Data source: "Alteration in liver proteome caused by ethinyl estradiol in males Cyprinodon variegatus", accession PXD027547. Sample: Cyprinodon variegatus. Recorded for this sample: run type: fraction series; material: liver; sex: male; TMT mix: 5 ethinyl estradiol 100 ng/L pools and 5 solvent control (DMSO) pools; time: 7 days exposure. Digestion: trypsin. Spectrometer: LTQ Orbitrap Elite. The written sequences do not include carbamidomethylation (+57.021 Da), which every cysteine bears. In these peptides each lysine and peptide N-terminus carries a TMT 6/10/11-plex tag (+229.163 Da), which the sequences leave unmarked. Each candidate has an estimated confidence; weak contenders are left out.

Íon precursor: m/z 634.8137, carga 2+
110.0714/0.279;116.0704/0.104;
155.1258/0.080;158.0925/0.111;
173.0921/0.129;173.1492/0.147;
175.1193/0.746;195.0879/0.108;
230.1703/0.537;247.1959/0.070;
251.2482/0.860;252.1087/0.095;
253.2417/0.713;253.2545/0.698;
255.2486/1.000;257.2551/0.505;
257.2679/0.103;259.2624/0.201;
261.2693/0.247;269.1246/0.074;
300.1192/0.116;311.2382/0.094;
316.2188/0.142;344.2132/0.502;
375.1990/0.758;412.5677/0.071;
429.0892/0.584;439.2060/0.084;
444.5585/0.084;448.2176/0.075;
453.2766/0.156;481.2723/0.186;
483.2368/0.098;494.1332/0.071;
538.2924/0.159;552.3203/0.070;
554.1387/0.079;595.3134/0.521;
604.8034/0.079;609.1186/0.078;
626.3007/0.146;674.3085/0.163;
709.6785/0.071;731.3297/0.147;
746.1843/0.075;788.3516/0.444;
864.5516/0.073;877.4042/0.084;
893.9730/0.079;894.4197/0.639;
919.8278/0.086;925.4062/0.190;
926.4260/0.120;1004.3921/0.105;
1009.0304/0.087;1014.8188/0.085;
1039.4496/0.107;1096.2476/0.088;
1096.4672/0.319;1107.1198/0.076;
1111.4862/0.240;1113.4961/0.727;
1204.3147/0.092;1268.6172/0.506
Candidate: NHGGPSDAER
Estimated probability: 99%
Elemental formula: C48[13C]4H82N17[15N]O19
Theoretical neutral mass: 1267.6108 Da
Precursor mass error: +1.6 ppm
Matched intensity: 44%
Bond coverage: 7 of 9
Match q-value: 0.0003
Protein match: Superoxide dismutase [Cu-Zn] (A0A3Q2EED7)
Species: Cyprinodon variegatus
Precursor neutral mass: 1267.613 Da
Order not fixed by the main ion series: P5-D7
Peak annotations: 110.07 [H immonium], 158.09 [y1-NH3], 175.12 [y1], 230.17 [tag ion], 252.11 [HGG internal], 300.12 [PSD internal], 316.22 [a1], 344.21 [b1], 375.20 [y3], 439.21 [b7-NH3++], 453.28 [a2], 481.27 [b2], 483.24 [b8++], 538.29 [b3], 595.31 [b4], 626.30 [parent-NH3++], 674.31 [y6], 731.33 [y7], 788.35 [y8], 877.40 [b7-NH3], 894.42 [b7], 925.41 [y9], 1268.62 [parent]